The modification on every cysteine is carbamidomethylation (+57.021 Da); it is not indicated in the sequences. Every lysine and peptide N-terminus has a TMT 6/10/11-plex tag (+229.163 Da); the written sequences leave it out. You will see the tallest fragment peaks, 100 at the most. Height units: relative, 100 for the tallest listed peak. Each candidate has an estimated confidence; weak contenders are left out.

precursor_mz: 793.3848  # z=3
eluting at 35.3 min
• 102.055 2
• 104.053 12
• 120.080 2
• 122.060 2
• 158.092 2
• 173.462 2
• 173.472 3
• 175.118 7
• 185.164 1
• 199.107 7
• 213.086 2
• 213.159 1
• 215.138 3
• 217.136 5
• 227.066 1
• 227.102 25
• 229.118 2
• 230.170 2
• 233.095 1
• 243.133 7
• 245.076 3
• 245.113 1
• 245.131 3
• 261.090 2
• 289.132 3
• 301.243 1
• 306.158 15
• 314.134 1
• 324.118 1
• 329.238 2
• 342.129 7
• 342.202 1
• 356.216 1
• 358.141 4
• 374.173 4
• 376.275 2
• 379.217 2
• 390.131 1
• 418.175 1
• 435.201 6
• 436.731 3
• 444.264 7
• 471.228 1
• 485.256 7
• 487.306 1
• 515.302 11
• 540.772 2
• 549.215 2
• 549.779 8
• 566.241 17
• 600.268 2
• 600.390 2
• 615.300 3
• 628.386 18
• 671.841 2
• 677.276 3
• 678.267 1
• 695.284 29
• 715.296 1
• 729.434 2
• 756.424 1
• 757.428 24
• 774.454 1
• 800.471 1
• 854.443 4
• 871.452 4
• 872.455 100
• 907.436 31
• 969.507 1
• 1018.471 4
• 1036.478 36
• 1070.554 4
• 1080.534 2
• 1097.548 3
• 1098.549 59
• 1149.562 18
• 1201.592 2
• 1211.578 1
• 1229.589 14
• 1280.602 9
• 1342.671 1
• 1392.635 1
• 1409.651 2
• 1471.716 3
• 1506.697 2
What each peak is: 175.118 is y1 +R; 306.158 is y2 +M; 435.201 is y3 +E; 566.241 is y4 +M; 695.284 is y5 +E; 907.436 is y7 +LV; 1036.478 is y8 +E; 1149.562 is y9 +L; 1280.602 is y10 +M; 1409.651 is y11 +E; 1506.697 is y12 +P; 329.238 is b1 +V; 444.264 is b2 +D; 515.302 is b3 +A; 628.386 is b4 +L; 757.428 is b5 +E; 872.455 is b6 +D; 969.507 is b7 +P; 1098.549 is b8 +E; 1229.589 is b9 +M; 1342.671 is b10 +L; 1471.716 is b11 +E; 158.092 is y1-NH3; 289.132 is y2-NH3; 418.175 is y3-NH3; 549.215 is y4-NH3; 677.276 is y5-H2O; 1018.471 is y8-H2O; 854.443 is b6-H2O; 1080.534 is b8-H2O; 1211.578 is b9-H2O; 301.243 is a1; 487.306 is a3; 600.390 is a4; 729.434 is a5; 1070.554 is a8; 1201.592 is a9; 185.164 is LV-CO internal; 199.107 is PE-CO internal; 213.086 is DP internal; 213.159 is LV internal; 215.138 is LE-CO internal; 217.136 is ML-CO internal; 227.066 is ED-H2O internal; 227.102 is PE internal; 229.118 is VE internal; 233.095 is EM-CO internal; 243.133 is LE internal; 245.076 is ED internal; 245.131 is ML internal; 261.090 is EM internal; 324.118 is EDP-H2O internal; 342.129 is EDP internal; 342.202 is ELV internal; 356.216 is LEL internal; 358.141 is PEM internal; 374.173 is EML internal; 390.131 is EME internal; 471.228 is PEML internal; 600.268 is PEMLE internal; 102.055 is immonium E; 104.053 is immonium M; 230.170 is cleaved tag
Ranked matches:
- VDALEDPEMLELVEMEMR (0.99)
Theoretical neutral mass: 2377.1418 Da; Error: -3.9 ppm; Share of listed intensity explained: 91%; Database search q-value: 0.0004; From protein: Elongation factor Tu (CTHT_0065730, G0SGB5); Residues: 180-197; Measured neutral mass: 2377.133 Da; Residues whose order the peaks leave open: L12-V13

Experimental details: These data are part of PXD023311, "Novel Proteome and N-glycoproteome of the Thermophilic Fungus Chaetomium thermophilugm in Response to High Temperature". Origin (species): Thermochaetoides thermophila. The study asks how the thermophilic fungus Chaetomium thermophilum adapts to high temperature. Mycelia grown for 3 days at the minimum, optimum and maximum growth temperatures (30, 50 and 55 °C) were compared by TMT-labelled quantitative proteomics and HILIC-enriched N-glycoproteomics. Sample details: strain: CGMCC 3.17990; material: mycelium; medium: CCM medium; time: 3 days growth; temperature: 30, 50 and 55 °C mixed in one TMT set; fraction: 2. The digestion used trypsin. Acquisition: HCD on Q Exactive Plus.